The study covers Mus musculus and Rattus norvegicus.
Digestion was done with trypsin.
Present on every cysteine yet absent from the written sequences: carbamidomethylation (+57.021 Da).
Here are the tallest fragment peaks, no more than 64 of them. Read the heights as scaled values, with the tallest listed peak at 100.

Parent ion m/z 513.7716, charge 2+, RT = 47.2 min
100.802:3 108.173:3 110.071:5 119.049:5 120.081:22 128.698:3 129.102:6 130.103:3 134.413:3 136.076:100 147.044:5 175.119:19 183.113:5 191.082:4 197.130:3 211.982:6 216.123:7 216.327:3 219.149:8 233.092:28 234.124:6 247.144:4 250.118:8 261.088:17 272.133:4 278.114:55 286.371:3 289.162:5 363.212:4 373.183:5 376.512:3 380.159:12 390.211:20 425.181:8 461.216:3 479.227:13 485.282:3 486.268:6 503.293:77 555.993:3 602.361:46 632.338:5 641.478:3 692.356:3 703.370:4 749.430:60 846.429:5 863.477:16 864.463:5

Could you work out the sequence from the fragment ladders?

The uncharged mass of the precursor at m/z 513.7716 (2+) is 1025.529 Da.

y series from the C-terminal end, starting value H2O + H+ (19.018):
y1 175.119: +156.101 = R
y2 289.162: +114.043 = N
y3 390.211: +101.049 = T
y4 503.293: +113.082 = L/I
y5 602.361: +99.068 = V
y6 749.430: +147.069 = F
y7 863.477: +114.047 = N
What remains between the final y ion and the whole peptide (MH+)? 163.06 = Y

b series read N-terminus first; origin at a proton (1.007):
b2 278.114: +277.107 = possibly N + Y (order not shown)
b3 425.181: +147.067 = F

Record: peptide YNFVLTNR, matched; mass 1025.529 Da, calculated. Note that the steps do not separate L from I.

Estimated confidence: 0.99
Fragment matches:
Imm-F	120.081
Imm-Y	136.076
y1	175.119
internal-FV-CO	219.149
internal-FV	247.144
a2	250.118
b2-NH3	261.088
y2-NH3	272.133
b2	278.114
y2	289.162
y3-NH3	373.183
y3	390.211
b3	425.181
y4-H2O	485.282
y4-NH3	486.268
y4	503.293
y5	602.361
y6	749.430
y7	863.477